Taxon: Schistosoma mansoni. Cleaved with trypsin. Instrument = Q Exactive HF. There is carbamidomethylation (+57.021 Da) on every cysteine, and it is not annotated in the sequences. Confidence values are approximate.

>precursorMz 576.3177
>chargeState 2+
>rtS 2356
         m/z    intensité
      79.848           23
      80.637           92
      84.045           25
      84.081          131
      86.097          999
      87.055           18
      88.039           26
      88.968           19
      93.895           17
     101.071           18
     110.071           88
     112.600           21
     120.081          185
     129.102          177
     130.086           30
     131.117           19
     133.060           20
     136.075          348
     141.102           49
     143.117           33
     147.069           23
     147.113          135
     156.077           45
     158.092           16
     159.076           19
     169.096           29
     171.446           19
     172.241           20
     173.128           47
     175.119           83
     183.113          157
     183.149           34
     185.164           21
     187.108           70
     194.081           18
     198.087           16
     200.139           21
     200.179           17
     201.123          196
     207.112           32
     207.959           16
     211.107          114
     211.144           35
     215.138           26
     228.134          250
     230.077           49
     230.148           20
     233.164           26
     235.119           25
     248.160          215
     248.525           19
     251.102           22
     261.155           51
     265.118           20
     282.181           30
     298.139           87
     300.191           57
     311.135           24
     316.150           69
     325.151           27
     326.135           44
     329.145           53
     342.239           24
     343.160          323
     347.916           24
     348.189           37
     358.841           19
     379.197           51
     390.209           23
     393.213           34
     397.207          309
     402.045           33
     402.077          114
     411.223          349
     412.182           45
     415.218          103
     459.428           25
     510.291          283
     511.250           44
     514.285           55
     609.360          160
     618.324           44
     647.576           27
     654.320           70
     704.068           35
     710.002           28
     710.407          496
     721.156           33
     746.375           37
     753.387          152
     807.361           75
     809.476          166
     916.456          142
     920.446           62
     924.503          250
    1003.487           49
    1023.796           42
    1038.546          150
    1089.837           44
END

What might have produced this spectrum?
LNDVTVVYTK
Match probability: 0.99

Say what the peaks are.
84.08 is Imm-K-17, 86.10 is Imm-L/I, 87.06 is Imm-N, 88.04 is Imm-D, 129.10 is y1-18, 130.09 is y1-17, 136.08 is Imm-Y, 147.11 is y1, 173.13 is int(VT-28), 183.11 is int(VT-18), 200.14 is a2, 201.12 is int(VT), 211.11 is b2-17, 228.13 is b2, 230.08 is int(ND), 230.15 is y2-18, 248.16 is y2, 265.12 is int(YT), 282.18 is int(VTV-18), 298.14 is int(DVT-18), 300.19 is int(VTV), 316.15 is int(DVT), 325.15 is b3-18, 326.14 is b3-17, 329.15 is int(NDV), 343.16 is b3, 393.21 is y3-18, 411.22 is y3, 415.22 is int(DVTV), 510.29 is y4, 609.36 is y5, 710.41 is y6, 809.48 is y7, 924.50 is y8, 1038.55 is y9

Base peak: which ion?
At m/z 86.097: Imm-L/I, corresponding to the immonium ion of leucine or isoleucine.

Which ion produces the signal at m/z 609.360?
The signal at m/z 609.360 corresponds to y5, namely the last 5 residues (VVYTK), charge 1+.

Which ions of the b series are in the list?
b2 and b3.